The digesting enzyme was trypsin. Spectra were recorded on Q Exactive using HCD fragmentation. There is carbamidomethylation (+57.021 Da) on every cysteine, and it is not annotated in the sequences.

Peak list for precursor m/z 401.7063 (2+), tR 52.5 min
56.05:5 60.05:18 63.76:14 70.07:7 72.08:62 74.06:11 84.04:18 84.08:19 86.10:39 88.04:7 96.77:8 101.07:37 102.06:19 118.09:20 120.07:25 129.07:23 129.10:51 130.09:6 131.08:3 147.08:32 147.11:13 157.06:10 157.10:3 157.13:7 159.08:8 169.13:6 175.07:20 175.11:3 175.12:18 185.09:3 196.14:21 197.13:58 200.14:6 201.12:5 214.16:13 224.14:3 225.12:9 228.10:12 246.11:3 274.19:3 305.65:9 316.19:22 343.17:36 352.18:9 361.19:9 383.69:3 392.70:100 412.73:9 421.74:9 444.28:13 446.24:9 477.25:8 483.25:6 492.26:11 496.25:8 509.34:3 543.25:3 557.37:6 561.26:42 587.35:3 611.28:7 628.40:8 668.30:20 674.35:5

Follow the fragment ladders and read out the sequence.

With m/z 401.7063 and charge 2+, the precursor has a neutral mass of 801.398 Da.

y-ion series, C-terminus onward, starting at 19.018 (water plus a proton):
y1 118.09: +99.07 = V
y2 175.11: +57.02 = G
y4 446.24: +271.13 = a gap that may be D + R (this step gives no order)
y5 561.26: +115.02 = D
y6 674.35: +113.09 = L/I
From the last y ion to the intact peptide (MH+): 128.06 = Q

These singly charged ions give only part of the sequence: QLD{271.13}GV. Any L could be I.

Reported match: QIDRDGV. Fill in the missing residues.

The gap of 271.13 is RD, calculated 271.128.
Total: 801.398 Da calculated, 801.398 Da from the precursor.

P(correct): 0.95
Annotation: 72.08 = immonium V | 84.04 = immonium Q-NH3 | 86.10 = immonium L/I | 88.04 = immonium D | 101.07 = a1 | 118.09 = y1 | 157.10 = y2-H2O | 175.11 = y2 | 214.16 = a2 | 224.14 = b2-H2O | 225.12 = b2-NH3 | 305.65 = b5-H2O^2 | 343.17 = b6^2 | 392.70 = parent-H2O^2 | 446.24 = y4 | 496.25 = b4-NH3 | 543.25 = y5-H2O | 561.26 = y5 | 611.28 = b5-NH3 | 668.30 = b6-NH3 | 674.35 = y6